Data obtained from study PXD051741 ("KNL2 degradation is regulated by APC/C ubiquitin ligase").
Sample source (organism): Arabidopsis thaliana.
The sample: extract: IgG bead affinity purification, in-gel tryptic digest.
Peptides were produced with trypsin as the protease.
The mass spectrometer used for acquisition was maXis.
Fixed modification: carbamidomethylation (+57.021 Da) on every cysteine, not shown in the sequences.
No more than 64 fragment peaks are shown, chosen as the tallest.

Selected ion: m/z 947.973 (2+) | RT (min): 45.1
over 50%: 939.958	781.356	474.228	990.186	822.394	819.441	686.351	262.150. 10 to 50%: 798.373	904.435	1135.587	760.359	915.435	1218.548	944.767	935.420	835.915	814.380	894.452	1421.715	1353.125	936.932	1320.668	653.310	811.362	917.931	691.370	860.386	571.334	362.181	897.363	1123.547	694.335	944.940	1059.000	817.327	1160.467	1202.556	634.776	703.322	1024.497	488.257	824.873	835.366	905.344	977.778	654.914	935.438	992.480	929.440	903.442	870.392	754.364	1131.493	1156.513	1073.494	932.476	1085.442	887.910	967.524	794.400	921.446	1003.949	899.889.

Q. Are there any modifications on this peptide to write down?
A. Yes, list cyclisation to pyroglutamate on the N-terminus.

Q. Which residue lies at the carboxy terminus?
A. Arginine (R).

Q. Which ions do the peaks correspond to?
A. 781.36 [b6] | 474.23 [y4] | 262.15 [y2] | 1135.59 [b9] | 760.36 [y7] | 835.92 [y14²⁺] | 894.45 [b7] | 1421.72 [b12] | 1320.67 [b11] | 653.31 [b5] | 362.18 [b3] | 870.39 [y8-H2O]

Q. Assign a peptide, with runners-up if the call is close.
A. (-17.03)-QLHYQQILQGQTPDSR (firm, 99%)

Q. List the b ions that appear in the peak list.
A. b3, b5, b6, b7, b9, b11 and b12.

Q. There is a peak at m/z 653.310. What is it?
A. The m/z 653.310 peak is b5, meaning the first 5 residues (QLHYQ), charge 1+.

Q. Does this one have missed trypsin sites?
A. None.

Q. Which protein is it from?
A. GYF domain-containing protein (At1g24300, F4I983), residues 847 to 862; number of other genes with the same peptide: 4.